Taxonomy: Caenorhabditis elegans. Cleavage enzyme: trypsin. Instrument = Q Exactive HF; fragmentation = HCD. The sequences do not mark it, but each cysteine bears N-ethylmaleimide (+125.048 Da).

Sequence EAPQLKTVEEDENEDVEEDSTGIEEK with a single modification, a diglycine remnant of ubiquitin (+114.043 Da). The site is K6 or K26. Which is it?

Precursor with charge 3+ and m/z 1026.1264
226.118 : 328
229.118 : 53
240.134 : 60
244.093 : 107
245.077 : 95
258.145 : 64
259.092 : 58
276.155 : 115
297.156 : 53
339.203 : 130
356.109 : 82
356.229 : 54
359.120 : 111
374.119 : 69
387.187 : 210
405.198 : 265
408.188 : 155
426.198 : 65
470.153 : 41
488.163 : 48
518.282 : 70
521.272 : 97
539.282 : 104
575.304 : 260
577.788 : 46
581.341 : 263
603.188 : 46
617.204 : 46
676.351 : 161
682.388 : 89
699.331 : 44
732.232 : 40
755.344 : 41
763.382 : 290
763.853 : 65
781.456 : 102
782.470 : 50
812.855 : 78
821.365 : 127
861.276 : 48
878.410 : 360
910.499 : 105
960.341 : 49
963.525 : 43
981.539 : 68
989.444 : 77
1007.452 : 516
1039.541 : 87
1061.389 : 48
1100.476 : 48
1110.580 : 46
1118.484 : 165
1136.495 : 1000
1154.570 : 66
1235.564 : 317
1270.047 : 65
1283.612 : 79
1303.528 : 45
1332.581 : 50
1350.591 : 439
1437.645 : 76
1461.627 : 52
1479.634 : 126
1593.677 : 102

Ion(s) y9+ at 1007.452, y10+ at 1136.495 and y12+ at 1350.591: match for K6, no match for K26. The modification sits at K6, so the peptide is EAPQLK(gg)TVEEDENEDVEEDSTGIEEK.

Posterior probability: 99%
Annotation:
226.118,PQ internal
229.118,VE internal
244.093,EN internal
245.077,ED internal
258.145,y2-H2O+
259.092,EE internal
276.155,y2+
297.156,APQ internal
339.203,PQL internal
356.109,EED-H2O internal
356.229,LK(gg) internal
359.120,DEN internal
374.119,EED internal
387.187,y3-H2O+
405.198,y3+
408.188,b4-H2O+
426.198,b4+
488.163,EDEN internal
518.282,y4+
521.272,b5-H2O+
539.282,b5+
575.304,y5+
581.341,PQLK(gg) internal
676.351,y6+
682.388,PQLK(gg)T internal
763.382,y7+
781.456,PQLK(gg)TV internal
878.410,y8+
963.525,b8-H2O+
981.539,b8+
989.444,y9-H2O+
1007.452,y9+
1110.580,b9+
1118.484,y10-H2O+
1136.495,y10+
1235.564,y11+
1332.581,y12-H2O+
1350.591,y12+
1461.627,y13-H2O+
1479.634,y13+
1593.677,y14+